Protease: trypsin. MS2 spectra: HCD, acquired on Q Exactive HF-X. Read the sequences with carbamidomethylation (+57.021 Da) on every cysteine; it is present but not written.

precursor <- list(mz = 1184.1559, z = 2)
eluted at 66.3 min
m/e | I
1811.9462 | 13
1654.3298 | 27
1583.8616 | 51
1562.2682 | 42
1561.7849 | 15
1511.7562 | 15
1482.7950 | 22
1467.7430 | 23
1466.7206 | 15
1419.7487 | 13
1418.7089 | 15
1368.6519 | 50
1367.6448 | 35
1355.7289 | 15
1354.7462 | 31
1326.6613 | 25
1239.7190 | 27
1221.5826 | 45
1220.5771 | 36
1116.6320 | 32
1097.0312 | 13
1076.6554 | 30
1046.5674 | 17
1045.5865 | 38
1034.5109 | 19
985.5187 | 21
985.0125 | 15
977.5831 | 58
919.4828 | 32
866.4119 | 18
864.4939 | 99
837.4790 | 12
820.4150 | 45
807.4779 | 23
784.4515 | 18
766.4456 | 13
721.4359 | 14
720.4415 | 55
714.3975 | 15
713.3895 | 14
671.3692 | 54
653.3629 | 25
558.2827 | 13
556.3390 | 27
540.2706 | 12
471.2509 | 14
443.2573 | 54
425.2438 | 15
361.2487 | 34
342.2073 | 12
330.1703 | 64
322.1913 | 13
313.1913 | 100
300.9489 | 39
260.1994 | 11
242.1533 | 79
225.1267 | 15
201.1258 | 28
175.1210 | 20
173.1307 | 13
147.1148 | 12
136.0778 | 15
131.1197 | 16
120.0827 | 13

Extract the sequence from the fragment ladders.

The precursor is at m/z 1184.1559, its charge is 2+, and its neutral mass is 2366.297 Da.

Reading from the C-terminal end, the y series starts at water plus a proton (19.018):
y1 147.1148: +128.0970 = K
y2 260.1994: +113.0846 = L/I
y3 361.2487: +101.0493 = T
y(n) 720.4415: +359.1928 = a gap, left open
y(n) 807.4779: +87.0364 = S
y(n) 864.4939: +57.0160 = G
y(n) 977.5831: +113.0892 = L/I
y(n) 1076.6554: +99.0723 = V
y(n) 1239.7190: +163.0636 = Y
y(n) 1354.7462: +115.0272 = D
y(n) 1482.7950: +128.0488 = Q
y(n) 1583.8616: +101.0666 = T
Gap from the last y ion to MH+: 783.44 = a gap, left open

b-ion series, N-terminus onward, starting at 1.007 (a proton):
b2 201.1258: +200.1185 = tentatively L/I + S, or T + V, order unknown
b3 330.1703: +129.0445 = E
b4 443.2573: +113.0870 = L/I
b5 556.3390: +113.0817 = L/I
b6 671.3692: +115.0302 = D
b7 784.4515: +113.0823 = L/I

These steps get as far as [200.1185]ELLDLTQDYVLGS[359.1928]TLK, leaving the gaps open. L stands for leucine or isoleucine, which have the same mass.

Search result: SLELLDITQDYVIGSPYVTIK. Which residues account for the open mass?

- SL: calculated 200.116, observed 200.1185
- PYV: calculated 359.185, observed 359.1928
Peptide mass: 2366.262 Da (calculated).

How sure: 0.99
Identified fragments: immonium Y = 136.0778, y1 = 147.1148, a2 = 173.1307, b2 = 201.1258, y2 = 260.1994, b3 = 330.1703, LLD internal = 342.2073, y3 = 361.2487, b4-H2O = 425.2438, b4 = 443.2573, ELLD internal = 471.2509, b5 = 556.3390, b6-H2O = 653.3629, b6 = 671.3692, y6 = 720.4415, b7-H2O = 766.4456, b7 = 784.4515, y7 = 807.4779, y8 = 864.4939, y9 = 977.5831, y10 = 1076.6554, y11 = 1239.7190, y12 = 1354.7462, y13 = 1482.7950, y14 = 1583.8616, y16 = 1811.9462